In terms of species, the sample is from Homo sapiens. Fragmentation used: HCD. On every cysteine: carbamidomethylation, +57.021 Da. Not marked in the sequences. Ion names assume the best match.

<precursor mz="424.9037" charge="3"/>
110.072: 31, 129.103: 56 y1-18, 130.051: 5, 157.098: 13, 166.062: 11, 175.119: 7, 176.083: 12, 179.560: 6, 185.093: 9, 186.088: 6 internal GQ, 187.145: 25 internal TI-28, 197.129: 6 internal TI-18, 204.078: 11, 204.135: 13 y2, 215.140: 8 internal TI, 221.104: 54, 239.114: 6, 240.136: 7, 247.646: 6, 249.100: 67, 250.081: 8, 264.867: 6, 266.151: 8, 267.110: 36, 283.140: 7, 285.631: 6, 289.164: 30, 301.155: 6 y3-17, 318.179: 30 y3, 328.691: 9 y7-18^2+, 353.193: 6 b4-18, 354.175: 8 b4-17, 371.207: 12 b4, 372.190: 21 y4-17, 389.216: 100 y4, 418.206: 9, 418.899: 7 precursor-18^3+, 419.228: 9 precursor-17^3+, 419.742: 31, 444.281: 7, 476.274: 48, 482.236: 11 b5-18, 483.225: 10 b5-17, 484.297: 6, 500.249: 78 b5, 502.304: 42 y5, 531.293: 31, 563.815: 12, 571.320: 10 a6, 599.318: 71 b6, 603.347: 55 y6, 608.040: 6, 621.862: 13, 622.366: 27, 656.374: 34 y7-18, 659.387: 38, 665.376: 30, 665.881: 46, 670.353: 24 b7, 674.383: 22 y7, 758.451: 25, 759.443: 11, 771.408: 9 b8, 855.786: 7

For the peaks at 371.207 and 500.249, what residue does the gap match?
The gap amounts to 129.042; the matching residue is glutamate (E) at residue mass 129.043.

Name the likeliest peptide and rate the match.
KGQGEVATIANGK
Estimated probability: 0.99

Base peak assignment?
The ion at m/z 389.216 is y4, corresponding to the last 4 residues (ANGK), charge 1+.

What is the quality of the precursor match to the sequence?
The calculated m/z comes out at 424.9017, for an error of +4.6 ppm.

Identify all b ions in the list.
b4, b5, b6, b7 and b8.